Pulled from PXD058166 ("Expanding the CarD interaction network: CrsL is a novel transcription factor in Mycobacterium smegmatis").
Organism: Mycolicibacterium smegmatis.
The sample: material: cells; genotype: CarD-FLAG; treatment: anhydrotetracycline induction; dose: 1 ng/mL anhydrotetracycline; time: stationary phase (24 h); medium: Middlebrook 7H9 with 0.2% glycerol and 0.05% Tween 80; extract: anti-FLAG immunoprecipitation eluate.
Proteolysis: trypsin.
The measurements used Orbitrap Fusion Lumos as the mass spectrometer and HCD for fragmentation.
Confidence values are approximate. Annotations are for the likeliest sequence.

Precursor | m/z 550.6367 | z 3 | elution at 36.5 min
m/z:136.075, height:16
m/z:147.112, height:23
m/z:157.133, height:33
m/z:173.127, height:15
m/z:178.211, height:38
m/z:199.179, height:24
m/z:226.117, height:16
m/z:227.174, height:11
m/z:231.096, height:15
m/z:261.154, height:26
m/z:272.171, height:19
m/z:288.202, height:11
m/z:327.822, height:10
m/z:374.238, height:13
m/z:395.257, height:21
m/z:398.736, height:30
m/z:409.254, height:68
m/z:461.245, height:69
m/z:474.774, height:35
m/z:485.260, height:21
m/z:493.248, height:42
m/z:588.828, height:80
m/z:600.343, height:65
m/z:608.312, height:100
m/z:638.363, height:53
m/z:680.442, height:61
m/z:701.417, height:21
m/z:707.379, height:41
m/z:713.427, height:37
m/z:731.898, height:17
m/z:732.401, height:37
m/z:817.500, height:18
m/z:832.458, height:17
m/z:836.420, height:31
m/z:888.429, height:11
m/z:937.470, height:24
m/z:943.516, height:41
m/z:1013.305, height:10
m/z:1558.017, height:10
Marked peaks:
mz,ion
608.31,y5
461.25,y4
600.34,b5
943.52,b8
707.38,y6
713.43,b6
836.42,y7
398.74,b7-18^2
937.47,y8
Candidates, best first:
  RITTQITEVFGQTR, 0.90
Chemical formula: C71H120N22O23; Calculated mass: 1648.8897 Da; Backbone bonds with an ion: 6 of 13; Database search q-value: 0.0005; Protein: Iron-sulfur-binding reductase (MSMEI_0673, I7FE09); Residues: 54-67; Species: Mycolicibacterium smegmatis